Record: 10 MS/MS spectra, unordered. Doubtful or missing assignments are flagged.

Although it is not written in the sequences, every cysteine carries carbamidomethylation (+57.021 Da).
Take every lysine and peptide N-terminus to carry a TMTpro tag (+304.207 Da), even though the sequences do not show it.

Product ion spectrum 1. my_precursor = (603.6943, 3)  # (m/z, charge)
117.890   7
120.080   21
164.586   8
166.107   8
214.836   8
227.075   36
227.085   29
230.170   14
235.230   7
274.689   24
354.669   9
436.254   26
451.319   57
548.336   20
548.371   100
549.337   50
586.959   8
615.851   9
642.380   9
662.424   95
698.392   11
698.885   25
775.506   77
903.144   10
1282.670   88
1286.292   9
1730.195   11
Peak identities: y1 = 451.319 | y2 = 548.371 | y2++ = 274.689 | b1 = 436.254 | b2 = 549.337 | b3 = 662.424 | b4 = 775.506
Peptide: MILIIEDEPK (confidence 95%)
Modified residues: only the fixed ones
Error: -0.2 ppm

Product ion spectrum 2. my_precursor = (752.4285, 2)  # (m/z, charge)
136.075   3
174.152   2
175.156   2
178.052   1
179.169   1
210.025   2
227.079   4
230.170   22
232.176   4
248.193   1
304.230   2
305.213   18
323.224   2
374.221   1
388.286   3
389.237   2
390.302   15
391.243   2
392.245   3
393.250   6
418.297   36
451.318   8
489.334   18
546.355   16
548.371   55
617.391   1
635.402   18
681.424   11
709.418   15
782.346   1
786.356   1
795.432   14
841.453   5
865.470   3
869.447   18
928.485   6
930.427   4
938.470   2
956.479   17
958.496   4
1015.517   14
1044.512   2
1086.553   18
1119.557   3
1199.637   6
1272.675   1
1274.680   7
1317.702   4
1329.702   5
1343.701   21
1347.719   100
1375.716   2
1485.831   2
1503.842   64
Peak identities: y1 = 451.318 | y2 = 548.371 | y3 = 635.402 | y4 = 795.432 | y5 = 958.496 | y6 = 1015.517 | y7 = 1086.553 | b1 = 418.297 | b2 = 489.334 | b3 = 546.355 | b4 = 709.418 | b5 = 869.447 | b6 = 956.479 | y3-H2O = 617.391 | b6-H2O = 938.470 | a1 = 390.302 | a4 = 681.424 | a5 = 841.453 | a6 = 928.485 | precursor = 1503.842 | Imm-Y = 136.075 | intact tag = 305.213
Peptide: LAGYCSPK (confidence 99%)
Modified residues: only the fixed ones
Error: +0.8 ppm

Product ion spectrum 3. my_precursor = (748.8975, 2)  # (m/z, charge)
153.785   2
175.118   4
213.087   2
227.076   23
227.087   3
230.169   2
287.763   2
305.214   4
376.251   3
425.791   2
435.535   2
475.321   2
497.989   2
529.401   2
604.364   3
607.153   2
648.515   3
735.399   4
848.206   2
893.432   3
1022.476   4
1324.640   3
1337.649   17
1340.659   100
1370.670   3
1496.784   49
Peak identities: y1 = 175.118 | y8 = 893.432 | y9 = 1022.476 | b1 = 376.251 | b2 = 475.321 | b3 = 604.364 | b4 = 735.399 | precursor = 1496.784 | intact tag = 305.214
Peptide: AVEMVLGCTGR (confidence 90%)
Modified residues: only the fixed ones
Error: -0.5 ppm

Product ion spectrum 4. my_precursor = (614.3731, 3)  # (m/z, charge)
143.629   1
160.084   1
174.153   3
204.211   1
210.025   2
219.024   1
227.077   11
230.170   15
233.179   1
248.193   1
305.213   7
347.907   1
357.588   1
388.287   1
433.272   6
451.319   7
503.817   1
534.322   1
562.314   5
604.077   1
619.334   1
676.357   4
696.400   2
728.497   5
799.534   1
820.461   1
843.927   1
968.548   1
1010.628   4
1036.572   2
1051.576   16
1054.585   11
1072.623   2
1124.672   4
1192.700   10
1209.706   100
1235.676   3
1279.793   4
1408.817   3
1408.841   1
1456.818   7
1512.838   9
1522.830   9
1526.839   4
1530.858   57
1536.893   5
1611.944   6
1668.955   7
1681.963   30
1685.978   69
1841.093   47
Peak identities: y1 = 451.319 | y7 = 1279.793 | y8 = 1408.841 | b1 = 433.272 | b2 = 562.314 | b3 = 619.334 | b4 = 676.357 | a2 = 534.322 | precursor = 1841.093 | intact tag = 305.213
Peptide: QEGGPNAKK (confidence 80%)

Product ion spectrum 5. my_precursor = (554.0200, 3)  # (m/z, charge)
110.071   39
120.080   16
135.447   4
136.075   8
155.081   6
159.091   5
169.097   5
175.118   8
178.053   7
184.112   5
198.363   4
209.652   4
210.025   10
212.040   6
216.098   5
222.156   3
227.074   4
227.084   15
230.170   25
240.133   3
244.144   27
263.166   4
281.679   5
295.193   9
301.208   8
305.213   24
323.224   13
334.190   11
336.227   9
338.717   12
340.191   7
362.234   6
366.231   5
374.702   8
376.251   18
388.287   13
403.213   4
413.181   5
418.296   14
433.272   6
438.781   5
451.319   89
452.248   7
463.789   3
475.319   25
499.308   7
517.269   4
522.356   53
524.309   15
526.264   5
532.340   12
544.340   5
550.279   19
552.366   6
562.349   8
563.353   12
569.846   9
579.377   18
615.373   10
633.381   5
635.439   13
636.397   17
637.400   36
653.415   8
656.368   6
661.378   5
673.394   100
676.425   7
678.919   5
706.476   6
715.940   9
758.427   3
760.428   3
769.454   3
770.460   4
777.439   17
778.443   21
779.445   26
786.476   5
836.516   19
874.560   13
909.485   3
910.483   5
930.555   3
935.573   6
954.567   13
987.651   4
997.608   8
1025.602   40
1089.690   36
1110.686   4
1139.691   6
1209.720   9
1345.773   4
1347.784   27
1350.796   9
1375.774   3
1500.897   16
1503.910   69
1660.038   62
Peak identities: y1 = 451.319 | y2 = 522.356 | y3 = 635.439 | y4 = 706.476 | y6 = 874.560 | y7 = 987.651 | b3 = 673.394 | b4 = 786.476 | b6 = 954.567 | b7 = 1025.602 | b8++ = 569.846 | b9 = 1209.720 | b3-NH3 = 656.368 | b4-NH3 = 769.454 | a7 = 997.608 | precursor = 1660.038 | int(PAA) = 240.133 | intact tag = 305.213
Peptide: RPDIPAAIAK (confidence 80%)

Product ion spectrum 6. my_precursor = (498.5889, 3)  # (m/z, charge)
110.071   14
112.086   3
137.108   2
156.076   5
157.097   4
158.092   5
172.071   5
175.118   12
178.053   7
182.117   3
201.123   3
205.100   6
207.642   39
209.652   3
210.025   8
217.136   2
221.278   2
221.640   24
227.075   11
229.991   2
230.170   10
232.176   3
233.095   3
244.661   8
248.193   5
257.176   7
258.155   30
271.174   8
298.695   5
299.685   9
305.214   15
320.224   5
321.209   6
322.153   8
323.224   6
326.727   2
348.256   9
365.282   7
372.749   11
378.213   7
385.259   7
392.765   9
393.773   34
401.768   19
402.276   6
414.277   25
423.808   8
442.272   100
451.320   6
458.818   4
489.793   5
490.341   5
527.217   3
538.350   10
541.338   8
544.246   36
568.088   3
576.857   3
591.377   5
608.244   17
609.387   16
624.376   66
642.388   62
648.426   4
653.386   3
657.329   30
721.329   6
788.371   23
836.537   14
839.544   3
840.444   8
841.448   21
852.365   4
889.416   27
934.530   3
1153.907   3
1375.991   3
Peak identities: y1 = 175.118 | y2 = 322.153 | y5 = 608.244 | y6 = 721.329 | y7 = 852.365 | b1 = 442.272 | b1++ = 221.640 | b2 = 541.338 | b2++ = 271.174 | b3 = 642.388 | y1-NH3 = 158.092 | y2-CH4SO = 258.155 | y5-CH4SO = 544.246 | y6-CH4SO = 657.329 | y7-CH4SO = 788.371 | y8-CH4SO = 889.416 | b3-H2O = 624.376 | b4-H2O++ = 378.213 | a1 = 414.277 | Imm-H = 110.071 | Imm-R-NH3 = 112.086 | intact tag = 305.214
Peptide: HVTMIGNDM[Oxidation]R (confidence 85%)
Modified residues: oxidation on M9
Error: -0.2 ppm

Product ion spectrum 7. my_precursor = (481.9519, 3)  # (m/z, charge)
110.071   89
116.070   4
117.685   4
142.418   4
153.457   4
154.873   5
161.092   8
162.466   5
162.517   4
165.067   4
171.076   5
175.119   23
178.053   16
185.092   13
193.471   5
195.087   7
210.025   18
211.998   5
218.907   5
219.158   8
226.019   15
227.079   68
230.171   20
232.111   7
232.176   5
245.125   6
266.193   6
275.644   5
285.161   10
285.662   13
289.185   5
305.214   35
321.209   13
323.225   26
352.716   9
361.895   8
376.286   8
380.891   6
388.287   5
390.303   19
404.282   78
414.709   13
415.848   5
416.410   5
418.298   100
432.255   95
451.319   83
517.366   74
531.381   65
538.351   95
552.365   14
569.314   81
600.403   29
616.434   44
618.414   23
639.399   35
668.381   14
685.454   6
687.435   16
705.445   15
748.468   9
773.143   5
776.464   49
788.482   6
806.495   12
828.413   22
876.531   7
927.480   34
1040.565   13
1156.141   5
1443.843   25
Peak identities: y1 = 175.119 | y4 = 432.255 | y5 = 569.314 | y5++ = 285.161 | y6 = 668.381 | y7 = 828.413 | y7++ = 414.709 | y8 = 927.480 | y9 = 1040.565 | b1 = 404.282 | b2 = 517.366 | b3 = 616.434 | b4 = 776.464 | y2-NH3 = 245.125 | a1 = 376.286 | a4 = 748.468 | precursor = 1443.843 | int(HG) = 195.087 | Imm-H = 110.071 | intact tag = 305.214
Peptide: VLVCVHGLSR (confidence 98%)
Modified residues: only the fixed ones
Error: -1.0 ppm

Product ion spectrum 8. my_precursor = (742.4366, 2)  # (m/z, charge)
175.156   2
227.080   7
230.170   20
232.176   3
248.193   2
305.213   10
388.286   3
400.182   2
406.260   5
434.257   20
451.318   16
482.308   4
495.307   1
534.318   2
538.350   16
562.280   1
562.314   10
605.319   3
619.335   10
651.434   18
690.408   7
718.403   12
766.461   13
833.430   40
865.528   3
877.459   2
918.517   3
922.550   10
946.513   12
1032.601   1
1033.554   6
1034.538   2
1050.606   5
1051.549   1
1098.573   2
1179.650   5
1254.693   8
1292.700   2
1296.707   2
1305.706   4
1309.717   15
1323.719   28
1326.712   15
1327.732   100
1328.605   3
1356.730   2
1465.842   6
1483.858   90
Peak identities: y1 = 451.318 | y2 = 538.350 | y3 = 651.434 | y4 = 766.461 | y5 = 865.528 | y6 = 922.550 | y7 = 1050.606 | b1 = 434.257 | b2 = 562.314 | b3 = 619.335 | b4 = 718.403 | b5 = 833.430 | b6 = 946.513 | b7 = 1033.554 | y7-H2O = 1032.601 | a1 = 406.260 | a2 = 534.318 | a4 = 690.408 | a6 = 918.517 | precursor = 1483.858 | int(QGVD) = 400.182 | intact tag = 305.213
Peptide: EQGVDLSK (confidence 99%)
Modified residues: only the fixed ones
Error: +3.2 ppm

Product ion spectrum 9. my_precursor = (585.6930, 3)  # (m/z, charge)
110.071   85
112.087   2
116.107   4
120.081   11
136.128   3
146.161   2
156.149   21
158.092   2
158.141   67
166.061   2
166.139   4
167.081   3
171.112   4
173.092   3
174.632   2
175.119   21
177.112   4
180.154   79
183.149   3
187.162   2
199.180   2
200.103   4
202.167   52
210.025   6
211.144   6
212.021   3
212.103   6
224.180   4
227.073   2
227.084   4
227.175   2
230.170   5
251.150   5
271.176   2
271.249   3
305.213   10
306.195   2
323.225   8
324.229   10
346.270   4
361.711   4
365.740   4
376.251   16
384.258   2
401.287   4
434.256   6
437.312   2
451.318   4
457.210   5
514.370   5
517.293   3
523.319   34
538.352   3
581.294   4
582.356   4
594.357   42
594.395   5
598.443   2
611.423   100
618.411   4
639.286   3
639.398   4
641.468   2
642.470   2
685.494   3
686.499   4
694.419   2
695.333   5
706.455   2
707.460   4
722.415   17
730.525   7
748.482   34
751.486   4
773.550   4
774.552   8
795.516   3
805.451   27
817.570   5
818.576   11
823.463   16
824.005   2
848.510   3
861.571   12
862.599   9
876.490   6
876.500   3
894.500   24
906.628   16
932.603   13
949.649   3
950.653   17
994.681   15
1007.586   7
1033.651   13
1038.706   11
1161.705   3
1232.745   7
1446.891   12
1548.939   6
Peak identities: y1 = 175.119 | y3 = 401.287 | y4 = 514.370 | y5 = 611.423 | y6 = 748.482 | y7 = 861.571 | y8 = 932.603 | b5 = 823.463 | b6 = 894.500 | b7 = 1007.586 | y1-NH3 = 158.092 | y2-NH3 = 271.176 | y3-NH3 = 384.258 | y5-NH3 = 594.395 | b5-H2O = 805.451 | b6-H2O = 876.490 | int(PLL) = 324.229 | int(PLLL) = 437.312 | Imm-H = 110.071 | Imm-R-NH3 = 112.087 | Imm-F = 120.081 | intact tag = 305.213
Peptide: TFAQAALHPLLLR (confidence 95%)
Modified residues: only the fixed ones
Error: +2.5 ppm

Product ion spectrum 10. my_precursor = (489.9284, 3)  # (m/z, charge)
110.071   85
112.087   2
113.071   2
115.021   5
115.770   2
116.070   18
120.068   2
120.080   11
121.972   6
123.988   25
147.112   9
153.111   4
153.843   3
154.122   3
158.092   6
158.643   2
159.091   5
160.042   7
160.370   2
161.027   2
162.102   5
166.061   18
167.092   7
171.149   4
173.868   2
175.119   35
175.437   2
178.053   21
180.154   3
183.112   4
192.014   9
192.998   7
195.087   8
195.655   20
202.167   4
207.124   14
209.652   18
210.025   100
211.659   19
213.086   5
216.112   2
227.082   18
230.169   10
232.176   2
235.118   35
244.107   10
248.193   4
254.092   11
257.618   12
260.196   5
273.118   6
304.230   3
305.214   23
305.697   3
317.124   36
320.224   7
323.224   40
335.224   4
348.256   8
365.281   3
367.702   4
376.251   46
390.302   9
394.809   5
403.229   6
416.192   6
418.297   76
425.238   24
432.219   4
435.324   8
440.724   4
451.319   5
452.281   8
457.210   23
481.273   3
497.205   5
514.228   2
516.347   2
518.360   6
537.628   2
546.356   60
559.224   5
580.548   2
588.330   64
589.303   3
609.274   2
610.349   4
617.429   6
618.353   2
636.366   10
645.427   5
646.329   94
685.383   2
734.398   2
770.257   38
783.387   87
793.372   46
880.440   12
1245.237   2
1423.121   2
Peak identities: y1 = 175.119 | y3 = 403.229 | y4 = 589.303 | y5 = 646.329 | y6 = 783.387 | y7 = 880.440 | y7++ = 440.724 | b1 = 376.251 | b3 = 588.330 | b4 = 685.383 | y1-NH3 = 158.092 | y2-NH3 = 273.118 | a1 = 348.256 | Imm-H = 110.071 | Imm-R-NH3 = 112.087 | Imm-W = 159.091 | intact tag = 305.214
Peptide: APDPHGWLDR (confidence 90%)
Modified residues: only the fixed ones
Error: +2.9 ppm

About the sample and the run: Proteins were subjected to digestion with trypsin. Acquired on Orbitrap Exploris 480. The peak lists were processed by MaxQuant, which moves fragments of known charge to their 1+ m/z.